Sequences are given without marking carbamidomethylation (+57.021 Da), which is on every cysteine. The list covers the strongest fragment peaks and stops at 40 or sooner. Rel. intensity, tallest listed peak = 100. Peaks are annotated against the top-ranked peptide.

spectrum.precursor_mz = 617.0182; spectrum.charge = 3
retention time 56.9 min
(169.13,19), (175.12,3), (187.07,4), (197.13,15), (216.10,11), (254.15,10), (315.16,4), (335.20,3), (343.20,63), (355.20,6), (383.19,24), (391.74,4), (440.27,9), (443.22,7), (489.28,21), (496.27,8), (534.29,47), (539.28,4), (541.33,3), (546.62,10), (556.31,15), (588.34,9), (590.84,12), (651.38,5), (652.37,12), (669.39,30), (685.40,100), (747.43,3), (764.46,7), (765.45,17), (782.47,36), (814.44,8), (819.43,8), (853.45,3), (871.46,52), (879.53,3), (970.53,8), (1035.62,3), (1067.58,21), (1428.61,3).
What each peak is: 169.13: int(PV-28); 175.12: y1; 187.07: int(GE); 197.13: int(PV); 216.10: b2; 254.15: int(PVG); 315.16: b3; 343.20: y6^2; 383.19: int(PVGE); 443.22: b4; 489.28: y4; 534.29: y10^2; 539.28: b5-17; 556.31: b5; 588.34: y5; 590.84: y11^2; 651.38: b6-18; 652.37: b6-17; 669.39: b6; 685.40: y6; 764.46: b7-18; 765.45: b7-17; 782.47: b7; 814.44: y7; 853.45: y8-18; 871.46: y8; 879.53: b8; 970.53: y9; 1035.62: b10; 1067.58: y10
Match: TNVQILLPVGEPVTNVR
Confidence: very high, 99%
Other candidates: none found
Formula: C82H141N23O25; Calculated monoisotopic mass: 1848.0469 Da; Intensity explained: 91%; Protein: F-BAR domain only protein 1 (FCHO1, O14526); Location: 786-802; Protein's organism: Homo sapiens; Order not fixed by the main ion series: T1-N2, T14-V16

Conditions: The specimen is from Homo sapiens. Fragmentation mode: HCD.